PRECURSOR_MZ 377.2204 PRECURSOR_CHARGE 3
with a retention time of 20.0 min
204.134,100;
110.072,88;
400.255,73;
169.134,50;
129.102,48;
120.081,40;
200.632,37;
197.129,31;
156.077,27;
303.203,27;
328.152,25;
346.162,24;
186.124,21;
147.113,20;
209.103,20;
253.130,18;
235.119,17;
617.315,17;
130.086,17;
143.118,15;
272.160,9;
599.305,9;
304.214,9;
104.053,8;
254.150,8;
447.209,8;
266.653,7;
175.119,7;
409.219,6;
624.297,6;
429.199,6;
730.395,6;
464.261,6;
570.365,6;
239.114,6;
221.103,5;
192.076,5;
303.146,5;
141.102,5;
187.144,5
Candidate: AHHTLGLPVGK - confident, 99%
Modifications: none
Chemical formula: C51H84N16O13
Explained intensity: 79%
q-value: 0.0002
Neutral mass: 1128.639 Da
Peptide ends: one end was not made by the enzyme
Order not fixed by the main ion series: A1-H2
Explained peaks: 147.113 = y1 +K, 204.134 = y2 +G, 303.203 = y3 +V, 400.255 = y4 +P, 200.632 = y4++, 570.365 = y6 +GL, 209.103 = b2 +AH, 346.162 = b3 +H, 447.209 = b4 +T, 617.315 = b6 +LG, 730.395 = b7 +L, 129.102 = y1-H2O, 130.086 = y1-NH3, 186.124 = y2-H2O, 328.152 = b3-H2O, 429.199 = b4-H2O, 599.305 = b6-H2O, 169.134 = internal PV-CO, 197.129 = internal PV, 221.103 = internal HT-H2O, 239.114 = internal HT, 254.150 = internal PVG, 272.160 = internal TLG, 409.219 = internal HTLG, 110.072 = imm. H

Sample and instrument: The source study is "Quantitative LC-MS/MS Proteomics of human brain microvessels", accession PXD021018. The biological material was derived from Homo sapiens. Recorded for this sample: material: brain microvessels; extract: tryptic peptides (FASP). The protease here was trypsin. Note that the data were acquired on Q Exactive HF with HCD fragmentation.